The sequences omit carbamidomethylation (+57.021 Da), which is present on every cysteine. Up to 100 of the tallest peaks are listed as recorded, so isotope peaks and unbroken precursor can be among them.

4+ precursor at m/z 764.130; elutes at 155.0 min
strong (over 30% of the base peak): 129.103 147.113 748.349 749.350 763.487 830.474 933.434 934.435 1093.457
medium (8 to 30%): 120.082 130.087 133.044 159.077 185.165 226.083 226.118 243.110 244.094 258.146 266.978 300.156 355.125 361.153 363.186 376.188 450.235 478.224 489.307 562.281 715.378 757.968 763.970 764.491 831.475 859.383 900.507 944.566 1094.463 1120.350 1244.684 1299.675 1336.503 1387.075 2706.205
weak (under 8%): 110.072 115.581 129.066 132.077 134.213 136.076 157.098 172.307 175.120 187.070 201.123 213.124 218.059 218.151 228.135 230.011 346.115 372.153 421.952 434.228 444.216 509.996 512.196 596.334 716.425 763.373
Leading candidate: KGFGEPVLPRPPSLIQ(deam)NECGQGEQASEK 0.50; alternatively KGFGEPVLPRPPSLIQN(deam)ECGQGEQASEK 0.35; alternatively KGFGEPVLPRPPSLIQNECGQGEQASEK isolated at M+1 0.05
Taxon: Homo sapiens; Observed mass: 3052.491 Da
Assigned peaks for the first candidate: 120.082 [imm(F)], 129.103 [y1-H2O], 130.087 [y1-NH3], 133.044 [imm(C(cam))], 147.113 [y1], 243.110 [int GQG], 258.146 [y2-H2O], 363.186 [y3], 372.153 [int GQGE], 434.228 [y4], 562.281 [y5], 715.378 [b7], 748.349 [y7], 749.350 [y7 M+1], 859.383 [y8-NH3], 933.434 [y9], 934.435 [y9 M+1], 1093.457 [y10], 1094.463 [y10 M+1]

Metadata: organism=Homo sapiens. Recorded for this sample: strain: HEK293T; material: cells; method: Q Exactive, data-dependent MS/MS. The digesting enzyme was trypsin. Precursors were fragmented using HCD.